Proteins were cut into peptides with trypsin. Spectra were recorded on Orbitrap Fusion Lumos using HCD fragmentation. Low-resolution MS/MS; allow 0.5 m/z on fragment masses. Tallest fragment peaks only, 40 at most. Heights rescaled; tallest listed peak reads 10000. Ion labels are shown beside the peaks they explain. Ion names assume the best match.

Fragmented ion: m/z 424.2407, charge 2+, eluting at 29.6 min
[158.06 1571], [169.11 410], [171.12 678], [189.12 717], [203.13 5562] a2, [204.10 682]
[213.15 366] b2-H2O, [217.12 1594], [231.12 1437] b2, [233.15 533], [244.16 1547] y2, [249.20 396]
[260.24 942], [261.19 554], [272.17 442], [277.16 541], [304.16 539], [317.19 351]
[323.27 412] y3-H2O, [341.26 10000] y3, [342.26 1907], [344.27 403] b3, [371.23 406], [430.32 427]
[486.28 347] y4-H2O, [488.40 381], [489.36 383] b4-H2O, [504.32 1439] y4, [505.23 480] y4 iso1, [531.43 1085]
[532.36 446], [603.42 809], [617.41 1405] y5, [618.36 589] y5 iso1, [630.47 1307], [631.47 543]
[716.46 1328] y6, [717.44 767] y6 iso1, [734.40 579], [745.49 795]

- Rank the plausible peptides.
  1. MVIYPPK	0.99

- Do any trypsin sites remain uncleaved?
  No site was missed.

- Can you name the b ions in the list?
  b2 and b3.

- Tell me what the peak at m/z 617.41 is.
  m/z 617.41 is due to y5, that is, the last 5 residues (IYPPK), charge 1+.